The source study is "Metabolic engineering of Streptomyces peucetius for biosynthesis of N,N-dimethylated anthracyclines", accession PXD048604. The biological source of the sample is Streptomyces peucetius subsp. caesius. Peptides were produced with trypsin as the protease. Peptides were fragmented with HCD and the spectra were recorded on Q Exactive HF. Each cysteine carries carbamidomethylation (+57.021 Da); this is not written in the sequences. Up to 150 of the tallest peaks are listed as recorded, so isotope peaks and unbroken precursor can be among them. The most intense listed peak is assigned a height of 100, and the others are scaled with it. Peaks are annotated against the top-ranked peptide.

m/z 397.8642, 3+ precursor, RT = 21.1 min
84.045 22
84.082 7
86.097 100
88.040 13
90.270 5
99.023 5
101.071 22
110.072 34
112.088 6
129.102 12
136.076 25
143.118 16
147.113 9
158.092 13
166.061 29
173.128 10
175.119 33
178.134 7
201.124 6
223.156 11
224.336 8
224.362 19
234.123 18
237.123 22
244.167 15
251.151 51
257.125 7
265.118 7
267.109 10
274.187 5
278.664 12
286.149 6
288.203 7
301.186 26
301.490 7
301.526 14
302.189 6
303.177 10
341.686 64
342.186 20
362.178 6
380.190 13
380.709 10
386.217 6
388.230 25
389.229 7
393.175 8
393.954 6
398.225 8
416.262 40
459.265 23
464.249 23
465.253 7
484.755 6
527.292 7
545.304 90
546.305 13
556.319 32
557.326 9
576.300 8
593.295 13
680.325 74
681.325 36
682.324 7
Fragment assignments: y1 (175.119) | y2 (274.187) | y3 (388.230) | y4 (459.265) | y5 (556.319) | y5++ (278.664) | b2 (265.118) | b3 (393.175) | y1-NH3 (158.092) | a2 (237.123) | immonium Q-NH3 (84.045) | immonium D (88.040) | immonium Q (101.071) | immonium R-NH3 (112.088) | immonium Y (136.076) | y5 isotope (557.326)
First choice: TYQQDPANVR
Confidence: almost certain
PTMs: none
Elemental formula: C50H78N16O18
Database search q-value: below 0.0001
Stretches of unproven order: T1-Y2, Q4-D5